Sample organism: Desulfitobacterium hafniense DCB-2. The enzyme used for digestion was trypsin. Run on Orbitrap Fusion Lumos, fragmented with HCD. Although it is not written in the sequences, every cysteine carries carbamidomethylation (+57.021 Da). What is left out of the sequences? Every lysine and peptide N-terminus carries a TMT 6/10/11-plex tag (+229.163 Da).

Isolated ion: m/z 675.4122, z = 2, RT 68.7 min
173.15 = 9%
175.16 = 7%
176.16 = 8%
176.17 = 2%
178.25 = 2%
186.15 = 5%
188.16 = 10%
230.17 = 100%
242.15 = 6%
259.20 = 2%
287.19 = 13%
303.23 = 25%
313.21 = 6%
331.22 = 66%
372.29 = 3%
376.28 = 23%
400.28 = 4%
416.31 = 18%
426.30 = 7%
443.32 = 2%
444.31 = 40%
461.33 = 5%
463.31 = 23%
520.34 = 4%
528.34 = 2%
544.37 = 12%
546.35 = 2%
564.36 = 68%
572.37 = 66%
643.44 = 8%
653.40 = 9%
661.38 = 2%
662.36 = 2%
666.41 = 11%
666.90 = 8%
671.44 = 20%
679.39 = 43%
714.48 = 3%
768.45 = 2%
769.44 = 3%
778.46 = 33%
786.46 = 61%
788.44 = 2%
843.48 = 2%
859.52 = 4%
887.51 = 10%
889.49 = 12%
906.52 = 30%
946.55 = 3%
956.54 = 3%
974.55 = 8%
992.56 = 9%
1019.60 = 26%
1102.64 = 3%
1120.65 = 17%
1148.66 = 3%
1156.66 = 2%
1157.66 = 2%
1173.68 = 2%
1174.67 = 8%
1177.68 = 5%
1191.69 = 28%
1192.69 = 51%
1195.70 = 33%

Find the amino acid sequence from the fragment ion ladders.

Precursor m/z = 675.4122, charge = 2+, neutral mass = 1348.810 Da.

y ions: C-terminus first, starting mass water plus a proton (19.018):
y1 376.28: +357.26 = K(+229.16)
y2 463.31: +87.03 = S
y3 564.36: +101.05 = T
y4 679.39: +115.03 = D
y5 778.46: +99.07 = V
y6 906.52: +128.06 = Q
y7 1019.60: +113.08 = L/I
Delta mass, final y ion to intact peptide (MH+): 330.22 = T with the terminal +229.16

From the N-terminus, the b series, with one proton (1.007) as its origin:
b1 331.22: +330.21 = T with the terminal +229.16
b2 444.31: +113.09 = L/I
b3 572.37: +128.06 = Q
b4 671.44: +99.07 = V
b5 786.46: +115.02 = D
b6 887.51: +101.05 = T
b7 974.55: +87.04 = S
The last b ion falls 357.26 short of MH+ minus water, which corresponds to K(+229.16)

Spectrum assigned to TIQVDTSK (calc. 1348.797 Da). The ladders do not distinguish L from I.

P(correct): 99%
Ions assigned:
376.28: y1
463.31: y2
564.36: y3
679.39: y4
778.46: y5
906.52: y6
1019.60: y7
331.22: b1
444.31: b2
572.37: b3
671.44: b4
786.46: b5
887.51: b6
974.55: b7
546.35: y3-H2O
661.38: y4-H2O
662.36: y4-NH3
889.49: y6-NH3
426.30: b2-H2O
768.45: b5-H2O
769.44: b5-NH3
956.54: b7-H2O
303.23: a1
416.31: a2
544.37: a3
643.44: a4
859.52: a6
946.55: a7
666.41: parent-H2O(2+)
666.90: parent-NH3(2+)
242.15: int(IQ)
230.17: whole tag